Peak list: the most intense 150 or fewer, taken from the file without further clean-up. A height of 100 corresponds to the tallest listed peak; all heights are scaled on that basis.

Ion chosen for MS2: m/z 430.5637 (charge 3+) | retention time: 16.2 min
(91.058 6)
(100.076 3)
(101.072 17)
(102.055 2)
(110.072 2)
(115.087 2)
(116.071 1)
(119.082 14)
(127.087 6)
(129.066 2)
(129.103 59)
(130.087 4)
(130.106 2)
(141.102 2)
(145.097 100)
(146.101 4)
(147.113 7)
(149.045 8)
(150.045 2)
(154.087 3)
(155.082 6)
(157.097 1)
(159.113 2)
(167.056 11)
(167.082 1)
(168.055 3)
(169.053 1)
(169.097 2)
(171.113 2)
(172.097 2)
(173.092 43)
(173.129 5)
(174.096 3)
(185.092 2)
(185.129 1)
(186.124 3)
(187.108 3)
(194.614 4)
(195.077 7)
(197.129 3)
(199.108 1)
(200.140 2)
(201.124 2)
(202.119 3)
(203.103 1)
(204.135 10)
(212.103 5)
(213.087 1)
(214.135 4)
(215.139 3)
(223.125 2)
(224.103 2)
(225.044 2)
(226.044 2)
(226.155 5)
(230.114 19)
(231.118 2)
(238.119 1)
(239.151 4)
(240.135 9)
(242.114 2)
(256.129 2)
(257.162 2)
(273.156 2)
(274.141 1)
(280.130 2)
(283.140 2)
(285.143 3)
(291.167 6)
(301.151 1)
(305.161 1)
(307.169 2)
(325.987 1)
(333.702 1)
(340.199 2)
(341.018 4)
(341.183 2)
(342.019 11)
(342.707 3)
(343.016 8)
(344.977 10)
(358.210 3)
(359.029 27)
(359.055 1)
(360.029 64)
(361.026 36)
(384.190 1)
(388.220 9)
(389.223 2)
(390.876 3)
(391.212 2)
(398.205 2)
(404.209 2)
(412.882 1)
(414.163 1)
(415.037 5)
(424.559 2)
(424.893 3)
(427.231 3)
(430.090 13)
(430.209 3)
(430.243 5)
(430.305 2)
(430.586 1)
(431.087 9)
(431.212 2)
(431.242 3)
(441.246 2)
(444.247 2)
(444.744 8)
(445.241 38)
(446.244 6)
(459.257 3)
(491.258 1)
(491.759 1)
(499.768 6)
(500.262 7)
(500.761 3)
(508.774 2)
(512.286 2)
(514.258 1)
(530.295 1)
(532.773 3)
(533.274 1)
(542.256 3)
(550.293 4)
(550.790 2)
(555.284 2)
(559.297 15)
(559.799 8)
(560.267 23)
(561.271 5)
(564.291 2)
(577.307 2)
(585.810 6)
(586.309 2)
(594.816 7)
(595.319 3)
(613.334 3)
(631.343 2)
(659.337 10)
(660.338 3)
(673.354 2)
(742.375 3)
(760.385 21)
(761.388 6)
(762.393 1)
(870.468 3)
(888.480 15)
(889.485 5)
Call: TATQKTVDGPSGK
Chance of being right: 0.99
Close rivals: nothing close
Elemental formula: C53H92N16O21
Error: +5.4 ppm
Matched intensity: 61%
Backbone bonds with an ion: 12 of 12
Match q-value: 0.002
Protein: Glyceraldehyde-3-phosphate dehydrogenase (GAPDH, P04406)
Observed mass: 1288.669 Da
Stretches of unproven order: none
Marked peaks:
a2	145.097
y1-18	129.103
b2	173.092
y5	445.241
y6	560.267
y8	760.385
TQ internal	230.114
immonium Q	101.072
y11^2	559.297
y9	888.480
y2	204.135
y7	659.337
y4	388.220
y11^2 13C	559.799
y9^2	444.744
y1	147.113
b10^2	500.262
y12^2	594.816
y3	291.167
y10-18^2	499.768
y5 13C	446.244
y8 13C	761.388
y12-18^2	585.810
b2-18	155.082
y9 13C	889.485
y6 13C	561.271
TQ-18 internal	212.103
TV-28 internal	173.129
a2 13C	146.101
y4^2	194.614
y1-17	130.087
y11-18^2	550.293
y12^2 13C	595.319
y2-18	186.124
b10^2 13C	500.761
y2-17	187.108
y6-18	542.256
y8-18	742.375
y9-18	870.468
y5-18	427.231
b6-18	613.334
b2 13C	174.096
y7 13C	660.338
TQKT internal	459.257
TQ-28 internal	202.119
TQK internal	358.210
ATQ-18 internal	283.140
y12-18^2 13C	586.309
TV internal	201.124
y1-18 13C	130.106
y10^2	508.774
KTVD internal	444.247
b6	631.343
y3-18	273.156
y11-18^2 13C	550.790
TQK-18 internal	340.199
b6-18^2	307.169
y5^2	223.125
precursor-18^3	424.559
TQ internal 13C	231.118
QK internal	257.162
PS internal	185.092
b3-18	256.129
GPS internal	242.114
y4 13C	389.223
b5-18	512.286
GPS-18 internal	224.103
PS-28 internal	157.097
b3	274.141
b10-18^2	491.258
b5	530.295
b10-18^2 13C	491.759
y8 13C2	762.393
b4-18	384.190
ATQ internal	301.151
PS-18 internal	167.082

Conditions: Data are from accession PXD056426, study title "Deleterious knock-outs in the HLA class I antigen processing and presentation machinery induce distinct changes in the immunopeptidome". The biological material was derived from Homo sapiens. Which protease was used? None; the peptides were measured undigested. The spectra come from Q Exactive HF, and fragmentation was by HCD.